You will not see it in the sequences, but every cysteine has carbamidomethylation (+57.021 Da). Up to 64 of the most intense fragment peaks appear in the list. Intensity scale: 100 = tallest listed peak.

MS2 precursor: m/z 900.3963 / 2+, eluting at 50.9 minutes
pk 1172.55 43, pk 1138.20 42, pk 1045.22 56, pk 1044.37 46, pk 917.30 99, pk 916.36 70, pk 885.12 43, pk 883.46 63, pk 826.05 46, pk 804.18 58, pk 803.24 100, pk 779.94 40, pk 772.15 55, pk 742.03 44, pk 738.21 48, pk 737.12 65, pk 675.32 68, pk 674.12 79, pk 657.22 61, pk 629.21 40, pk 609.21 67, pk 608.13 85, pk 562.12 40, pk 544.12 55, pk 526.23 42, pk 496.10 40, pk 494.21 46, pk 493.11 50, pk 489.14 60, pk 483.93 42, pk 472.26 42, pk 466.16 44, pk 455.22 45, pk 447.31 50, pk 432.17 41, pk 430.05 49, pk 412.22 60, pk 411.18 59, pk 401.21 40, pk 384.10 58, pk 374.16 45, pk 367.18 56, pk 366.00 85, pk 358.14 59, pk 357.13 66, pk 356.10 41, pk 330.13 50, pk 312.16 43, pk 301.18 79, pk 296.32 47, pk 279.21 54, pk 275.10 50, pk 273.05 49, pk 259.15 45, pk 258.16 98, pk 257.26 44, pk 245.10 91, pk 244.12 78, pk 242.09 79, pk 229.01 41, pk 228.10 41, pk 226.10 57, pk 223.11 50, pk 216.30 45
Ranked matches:
* (-17.03)-QMSYDEFLENADVQK (almost certain)
Error: +3.4 ppm
Backbone bonds with an ion: 10 of 14
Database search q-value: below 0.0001
From protein: Uncharacterized ABC transporter ATP-binding protein YkpA (ykpA, O31716)
Taxon: Bacillus subtilis
Marked peaks: 275.10: y(2)+; 374.16: y(3)+; 489.14: y(4)+; 674.12: y(6)+; 803.24: y(7)+; 916.36: y(8)+; 330.13: b(3)+; 493.11: b(4)+; 608.13: b(5)+; 737.12: b(6)+; 356.10: y(3)-H2O+; 804.18: y(7)+ isotope

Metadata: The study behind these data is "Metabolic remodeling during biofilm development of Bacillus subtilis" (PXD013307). The sample originates from Bacillus subtilis subsp. subtilis NCIB 3610 = ATCC 6051 = DSM 10. Sample conditions: strain: NCIB 3610; material: pellicle biofilm cells; time: 32 h. The protease used was trypsin. These are HCD spectra. Fragments were measured at unit resolution, so match them within 0.5 m/z.